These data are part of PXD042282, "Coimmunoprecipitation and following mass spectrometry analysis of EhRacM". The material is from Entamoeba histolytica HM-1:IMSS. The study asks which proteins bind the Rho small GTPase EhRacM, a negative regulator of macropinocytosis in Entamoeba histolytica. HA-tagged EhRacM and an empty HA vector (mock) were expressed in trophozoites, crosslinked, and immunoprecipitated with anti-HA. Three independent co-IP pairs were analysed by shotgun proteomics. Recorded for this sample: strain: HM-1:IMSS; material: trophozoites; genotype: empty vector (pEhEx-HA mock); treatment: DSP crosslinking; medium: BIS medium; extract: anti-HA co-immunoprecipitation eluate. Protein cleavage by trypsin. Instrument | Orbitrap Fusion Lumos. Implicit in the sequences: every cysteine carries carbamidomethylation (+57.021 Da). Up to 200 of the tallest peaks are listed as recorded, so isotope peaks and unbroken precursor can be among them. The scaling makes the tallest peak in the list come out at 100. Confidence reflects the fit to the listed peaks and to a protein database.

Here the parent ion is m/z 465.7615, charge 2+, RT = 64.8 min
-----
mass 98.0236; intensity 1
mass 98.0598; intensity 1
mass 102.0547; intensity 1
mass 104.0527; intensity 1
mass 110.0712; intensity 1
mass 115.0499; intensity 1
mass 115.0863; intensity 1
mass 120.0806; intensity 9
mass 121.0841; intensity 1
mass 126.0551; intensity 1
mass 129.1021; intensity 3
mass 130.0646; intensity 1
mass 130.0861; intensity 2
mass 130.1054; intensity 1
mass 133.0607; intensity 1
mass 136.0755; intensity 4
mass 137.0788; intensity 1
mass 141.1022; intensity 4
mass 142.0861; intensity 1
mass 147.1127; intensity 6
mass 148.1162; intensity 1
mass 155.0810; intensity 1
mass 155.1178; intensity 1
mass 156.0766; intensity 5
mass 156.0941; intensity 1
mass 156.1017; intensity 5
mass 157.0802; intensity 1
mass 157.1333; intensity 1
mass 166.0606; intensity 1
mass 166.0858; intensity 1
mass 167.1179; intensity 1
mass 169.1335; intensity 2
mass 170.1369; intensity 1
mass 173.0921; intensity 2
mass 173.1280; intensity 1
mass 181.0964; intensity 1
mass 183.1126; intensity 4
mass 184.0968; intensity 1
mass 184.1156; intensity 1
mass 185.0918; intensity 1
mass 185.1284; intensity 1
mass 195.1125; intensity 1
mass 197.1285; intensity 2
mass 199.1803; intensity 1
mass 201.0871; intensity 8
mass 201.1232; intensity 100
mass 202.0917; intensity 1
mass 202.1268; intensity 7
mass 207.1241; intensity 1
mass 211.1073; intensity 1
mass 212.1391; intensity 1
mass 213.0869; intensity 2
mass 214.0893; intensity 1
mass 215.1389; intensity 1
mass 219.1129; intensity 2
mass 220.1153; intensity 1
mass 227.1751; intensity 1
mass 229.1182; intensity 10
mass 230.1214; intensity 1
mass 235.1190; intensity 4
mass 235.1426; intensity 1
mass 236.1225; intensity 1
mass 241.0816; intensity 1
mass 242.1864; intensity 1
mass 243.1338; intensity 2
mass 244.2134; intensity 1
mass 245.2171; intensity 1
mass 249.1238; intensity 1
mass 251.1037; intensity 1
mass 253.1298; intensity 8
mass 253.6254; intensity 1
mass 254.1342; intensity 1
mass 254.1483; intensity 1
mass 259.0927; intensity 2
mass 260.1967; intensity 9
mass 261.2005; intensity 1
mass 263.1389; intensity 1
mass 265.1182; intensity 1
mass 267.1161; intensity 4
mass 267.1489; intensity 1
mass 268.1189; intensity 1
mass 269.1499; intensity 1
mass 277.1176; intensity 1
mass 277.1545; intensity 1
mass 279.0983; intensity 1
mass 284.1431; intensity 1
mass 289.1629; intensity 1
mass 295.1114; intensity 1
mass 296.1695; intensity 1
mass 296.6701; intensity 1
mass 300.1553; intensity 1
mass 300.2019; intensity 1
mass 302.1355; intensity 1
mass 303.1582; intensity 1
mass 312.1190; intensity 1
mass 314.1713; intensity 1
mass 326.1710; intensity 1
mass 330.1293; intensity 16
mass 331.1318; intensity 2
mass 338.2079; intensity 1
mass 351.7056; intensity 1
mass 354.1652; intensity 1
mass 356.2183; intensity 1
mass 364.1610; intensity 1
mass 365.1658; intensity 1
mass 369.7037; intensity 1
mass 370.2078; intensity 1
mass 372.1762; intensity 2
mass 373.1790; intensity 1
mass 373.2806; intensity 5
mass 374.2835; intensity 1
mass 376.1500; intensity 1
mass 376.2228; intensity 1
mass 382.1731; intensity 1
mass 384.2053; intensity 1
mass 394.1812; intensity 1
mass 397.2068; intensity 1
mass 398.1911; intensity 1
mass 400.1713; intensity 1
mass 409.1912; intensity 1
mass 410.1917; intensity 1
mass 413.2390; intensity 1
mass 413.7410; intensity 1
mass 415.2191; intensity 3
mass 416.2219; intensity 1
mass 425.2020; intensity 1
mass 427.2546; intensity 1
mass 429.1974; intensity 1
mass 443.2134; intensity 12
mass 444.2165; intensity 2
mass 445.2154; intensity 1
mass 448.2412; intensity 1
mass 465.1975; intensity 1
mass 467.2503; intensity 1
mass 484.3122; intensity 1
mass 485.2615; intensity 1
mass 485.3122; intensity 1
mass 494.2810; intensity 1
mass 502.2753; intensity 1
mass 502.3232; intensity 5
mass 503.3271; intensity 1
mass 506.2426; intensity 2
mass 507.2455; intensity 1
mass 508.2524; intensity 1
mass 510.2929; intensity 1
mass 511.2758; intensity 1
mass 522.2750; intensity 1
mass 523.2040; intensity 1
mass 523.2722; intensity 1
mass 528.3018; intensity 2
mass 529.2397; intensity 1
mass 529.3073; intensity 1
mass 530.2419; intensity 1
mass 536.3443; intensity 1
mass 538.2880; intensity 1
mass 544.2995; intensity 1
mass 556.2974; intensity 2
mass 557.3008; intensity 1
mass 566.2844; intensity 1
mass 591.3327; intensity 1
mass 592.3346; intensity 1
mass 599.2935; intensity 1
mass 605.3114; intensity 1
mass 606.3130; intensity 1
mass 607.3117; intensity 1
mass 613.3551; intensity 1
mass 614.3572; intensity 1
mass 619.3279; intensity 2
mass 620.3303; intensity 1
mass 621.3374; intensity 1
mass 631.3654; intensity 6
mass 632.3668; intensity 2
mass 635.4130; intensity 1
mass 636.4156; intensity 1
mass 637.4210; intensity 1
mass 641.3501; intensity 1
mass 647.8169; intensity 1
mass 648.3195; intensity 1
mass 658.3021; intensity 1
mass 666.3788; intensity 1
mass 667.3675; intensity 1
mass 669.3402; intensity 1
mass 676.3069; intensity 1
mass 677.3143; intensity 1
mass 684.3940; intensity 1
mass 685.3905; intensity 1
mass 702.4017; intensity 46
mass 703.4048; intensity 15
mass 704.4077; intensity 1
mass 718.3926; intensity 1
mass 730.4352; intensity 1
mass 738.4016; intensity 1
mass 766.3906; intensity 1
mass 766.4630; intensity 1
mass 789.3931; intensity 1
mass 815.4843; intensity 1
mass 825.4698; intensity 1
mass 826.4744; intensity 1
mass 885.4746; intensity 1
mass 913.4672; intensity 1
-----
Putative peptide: DIAEELLK, near certain, 99%
Modified residues: none | Elemental formula: C41H71N9O15 | Share of listed intensity explained: 70% | Bond coverage: 7 of 7 | Source protein: Nuclease domain containing protein (EHI_101240, C4M8B5) | Residues: 266-273 | Order taken from the database: none
Assignments: 102.0547 imm. E | 129.1021 y1-H2O | 130.0861 y1-NH3 | 130.1054 y1-H2O 13C | 147.1127 y1 | 148.1162 y1 13C | 157.1333 IA-CO internal | 173.0921 AE-CO internal | 185.1284 IA internal | 199.1803 LL-CO internal | 201.0871 AE internal | 201.1232 a2 | 202.0917 AE internal 13C | 202.1268 a2 13C | 211.1073 b2-H2O | 215.1389 EL-CO internal | 227.1751 LL internal | 229.1182 b2 | 230.1214 b2 13C | 241.0816 EE-H2O internal | 242.1864 y2-H2O | 243.1338 EL internal | 259.0927 EE internal | 260.1967 y2 | 261.2005 y2 13C | 300.1553 b3 | 312.1190 AEE-H2O internal | 314.1713 IAE internal | 330.1293 AEE internal | 331.1318 AEE internal 13C | 338.2079 ELL-H2O internal | 351.7056 y6++ | 354.1652 EEL-H2O internal | 356.2183 ELL internal | 372.1762 EEL internal | 373.1790 EEL internal 13C | 373.2806 y3 | 374.2835 y3 13C | 429.1974 b4 | 443.2134 IAEE internal | 444.2165 IAEE internal 13C | 445.2154 IAEE internal 13C2 | 484.3122 y4-H2O | 485.2615 EELL internal | 485.3122 y4-H2O 13C | 502.3232 y4 | 503.3271 y4 13C | 613.3551 y5-H2O | 614.3572 y5-H2O 13C | 631.3654 y5 | 632.3668 y5 13C | 684.3940 y6-H2O | 702.4017 y6 | 703.4048 y6 13C | 704.4077 y6 13C2 | 766.3906 b7-H2O | 815.4843 y7